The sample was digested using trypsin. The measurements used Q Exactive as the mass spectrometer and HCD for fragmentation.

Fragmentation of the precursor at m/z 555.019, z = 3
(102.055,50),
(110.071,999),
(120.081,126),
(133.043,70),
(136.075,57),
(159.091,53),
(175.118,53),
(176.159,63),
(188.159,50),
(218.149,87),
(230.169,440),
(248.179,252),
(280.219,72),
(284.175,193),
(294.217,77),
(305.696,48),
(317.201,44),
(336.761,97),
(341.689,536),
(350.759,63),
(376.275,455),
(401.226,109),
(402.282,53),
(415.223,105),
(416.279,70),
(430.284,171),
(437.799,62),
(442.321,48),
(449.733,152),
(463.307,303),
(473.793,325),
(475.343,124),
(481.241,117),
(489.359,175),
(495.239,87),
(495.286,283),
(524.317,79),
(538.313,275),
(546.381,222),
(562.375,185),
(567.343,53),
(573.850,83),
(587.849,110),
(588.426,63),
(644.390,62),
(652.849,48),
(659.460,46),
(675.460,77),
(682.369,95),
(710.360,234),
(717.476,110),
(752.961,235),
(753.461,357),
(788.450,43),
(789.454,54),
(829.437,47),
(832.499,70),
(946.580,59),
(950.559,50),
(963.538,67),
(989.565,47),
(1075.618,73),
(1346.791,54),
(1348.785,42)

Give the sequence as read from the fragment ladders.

Neutral mass 1662.035 Da (precursor m/z 555.019, 3+).

y ladder from the C-terminus, baseline water + proton = 19.018:
y1 376.275: +357.257 = K(+229.16)
y2 489.359: +113.084 = L/I
y3 588.426: +99.067 = V
y4 717.476: +129.050 = E
y5 832.499: +115.023 = D
y6 963.538: +131.039 = M
Last y ion to MH+: 699.50 = a gap, perhaps K(+229.16) + L/I, after taking off the terminal +229.16

b series, N-terminal end first, starting from the mass of a proton (1.007):
b(n) 946.580: +945.573 = a gap of unknown composition
b(n) 1075.618: +129.038 = E
Subtract the last b ion from the whole peptide (MH+, less water): 569.41 = a gap of unknown composition

From these steps alone: [699.50]MDEVLK[TMT6plex]. Leu and Ile weigh the same, so both are written L.

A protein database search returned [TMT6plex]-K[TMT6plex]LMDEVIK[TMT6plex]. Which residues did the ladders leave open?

[TMT6plex]-K[TMT6plex]L weighs 699.505, for the gap of 699.50.
Calculated mass 1662.036 Da; observed 1662.035 Da.

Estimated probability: 0.99
Identified fragments: 102.055 -> imm(E), 230.169 -> whole tag, 294.217 -> b1++, 350.759 -> b2++, 376.275 -> y1, 416.279 -> b3++, 473.793 -> b4++, 489.359 -> y2, 538.313 -> b5++, 587.849 -> b6++, 588.426 -> y3, 644.390 -> b7++, 717.476 -> y4, 832.499 -> y5, 946.580 -> b4, 963.538 -> y6, 1075.618 -> b5
Likely interfering peptide: [TMT6plex]-SIHDFC[Carbamidomethyl]LVSK[TMT6plex] [z=3] - 430.284 -> b2, 463.307 -> y2, 562.375 -> y3, 567.343 -> b3, 675.460 -> y4, 682.369 -> b4, 829.437 -> b5